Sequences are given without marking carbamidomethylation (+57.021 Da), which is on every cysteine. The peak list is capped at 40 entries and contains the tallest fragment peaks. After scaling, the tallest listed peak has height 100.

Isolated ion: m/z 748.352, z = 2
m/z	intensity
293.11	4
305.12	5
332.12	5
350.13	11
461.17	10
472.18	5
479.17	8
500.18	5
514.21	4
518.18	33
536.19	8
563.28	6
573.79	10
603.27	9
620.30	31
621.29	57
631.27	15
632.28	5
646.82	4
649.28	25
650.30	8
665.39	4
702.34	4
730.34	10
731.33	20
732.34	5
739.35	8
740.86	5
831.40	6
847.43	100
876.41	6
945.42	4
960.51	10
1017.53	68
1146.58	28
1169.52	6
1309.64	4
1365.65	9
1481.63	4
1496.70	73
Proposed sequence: EGYEGLVQGGDMIK
How sure: 99%
Calculated mass: 1494.7024 Da
Cleavages seen: 7 of 13
Source protein: ATP-dependent 6-phosphofructokinase (PDIGIT_LOCUS13410, A0A9W4XTN0)
Cleavage: one end was not made by the enzyme
Identified fragments:
293.11  internal YE
332.12  b3-18
350.13  b3
461.17  b4-18
518.18  b5-18
536.19  b5
563.28  y5
573.79  y11^2
603.27  y6-17
620.30  y6
631.27  b6-18
646.82  y12-17^2
649.28  b6
730.34  b7-18
731.33  y7-17
739.35  p-18^2
847.43  y8
876.41  b8
960.51  y9
1017.53  y10
1146.58  y11
1309.64  y12

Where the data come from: The sample comes from Periconia digitata. Proteins were cut into peptides with trypsin. Instrument for these spectra: timsTOF Pro.